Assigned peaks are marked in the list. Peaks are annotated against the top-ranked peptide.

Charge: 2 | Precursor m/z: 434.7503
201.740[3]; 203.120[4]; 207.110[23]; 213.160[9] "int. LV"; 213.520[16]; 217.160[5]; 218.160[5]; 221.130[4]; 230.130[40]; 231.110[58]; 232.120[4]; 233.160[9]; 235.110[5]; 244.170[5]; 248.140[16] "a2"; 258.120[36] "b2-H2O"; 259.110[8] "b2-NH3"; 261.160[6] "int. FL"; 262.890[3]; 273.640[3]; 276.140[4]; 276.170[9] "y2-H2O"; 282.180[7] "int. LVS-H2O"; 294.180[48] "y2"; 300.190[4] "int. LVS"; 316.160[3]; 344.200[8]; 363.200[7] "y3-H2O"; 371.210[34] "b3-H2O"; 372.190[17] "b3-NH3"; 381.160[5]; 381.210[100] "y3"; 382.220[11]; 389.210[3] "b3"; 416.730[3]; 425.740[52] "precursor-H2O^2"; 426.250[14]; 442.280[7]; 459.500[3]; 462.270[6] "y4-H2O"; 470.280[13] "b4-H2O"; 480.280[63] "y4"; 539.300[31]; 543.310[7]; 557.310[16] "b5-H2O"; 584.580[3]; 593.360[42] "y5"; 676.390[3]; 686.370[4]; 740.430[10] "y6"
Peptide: QFLVSFK 0.99
Modified residues: none
Molecular formula: C43H65N9O10
Precursor error: +0.7 ppm
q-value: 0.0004
Cleavage: one end was not made by the enzyme
Order not shown by the fragments: F6-K7

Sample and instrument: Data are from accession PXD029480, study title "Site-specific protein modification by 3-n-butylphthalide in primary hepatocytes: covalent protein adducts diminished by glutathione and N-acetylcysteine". Sample species: Rattus norvegicus. The protease used was trypsin. Which instrument? Q Exactive HF-X.